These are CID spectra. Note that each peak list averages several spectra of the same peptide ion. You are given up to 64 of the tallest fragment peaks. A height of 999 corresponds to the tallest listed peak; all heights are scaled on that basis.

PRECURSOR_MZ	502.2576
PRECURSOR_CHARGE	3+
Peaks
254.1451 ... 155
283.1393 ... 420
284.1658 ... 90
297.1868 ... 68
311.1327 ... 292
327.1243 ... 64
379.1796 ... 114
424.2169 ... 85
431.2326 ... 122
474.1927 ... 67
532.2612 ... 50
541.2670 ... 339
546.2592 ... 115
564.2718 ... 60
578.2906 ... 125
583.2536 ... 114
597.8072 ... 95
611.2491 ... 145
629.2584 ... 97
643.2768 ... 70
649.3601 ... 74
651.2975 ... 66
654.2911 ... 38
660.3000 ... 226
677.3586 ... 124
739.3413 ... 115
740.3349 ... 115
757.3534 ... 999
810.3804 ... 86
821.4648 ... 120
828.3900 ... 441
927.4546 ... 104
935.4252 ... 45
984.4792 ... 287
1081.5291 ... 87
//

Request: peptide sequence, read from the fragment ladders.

The precursor, m/z 502.2576 with charge state 3+, has neutral mass 1503.751 Da.

Take water plus a proton (19.018) as the start and read the y series from the C-terminus:
y2 284.1658: +265.1480 = possibly H + K
y3 431.2326: +147.0668 = F
y4 546.2592: +115.0266 = D
y5 660.3000: +114.0408 = N
y6 757.3534: +97.0534 = P
y7 828.3900: +71.0366 = A
y8 927.4546: +99.0646 = V
y9 984.4792: +57.0246 = G
y10 1081.5291: +97.0499 = P
From the last y ion up to MH+: 423.23 = a gap, left open

b ladder, starting at 1.007 for a proton, read from the N-terminus:
b2 311.1327: +310.1254 = possibly F + Y
b3 424.2169: +113.0842 = L/I
b5 578.2906: +154.0737 = possibly G + P
b6 677.3586: +99.0680 = V

Reading, N- to C-terminus: {310.1254}LPGVAPNDF{265.1480} (unresolved stretches are given as masses). Leu and Ile weigh the same, so both are written L.

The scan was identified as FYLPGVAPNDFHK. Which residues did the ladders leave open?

310.1254: FY, 310.132 by calculation
265.1480: HK, 265.154 by calculation
Its calculated mass is 1503.751 Da, and the precursor gives 1503.751.

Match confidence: 0.99
Peak identities: int. PGV 254.1451, a2 283.1393, y2 284.1658, b2 311.1327, int. PND 327.1243, y6²⁺ 379.1796, b3 424.2169, y3 431.2326, int. PNDF 474.1927, y10-H2O²⁺ 532.2612, y10²⁺ 541.2670, y4 546.2592, b5 578.2906, y11²⁺ 597.8072, int. PNDFH 611.2491, y5-NH3 643.2768, a6 649.3601, y5 660.3000, b6 677.3586, y6-H2O 739.3413, y6-NH3 740.3349, y6 757.3534, y7-H2O 810.3804, y7 828.3900, y8 927.4546, y9 984.4792, y10 1081.5291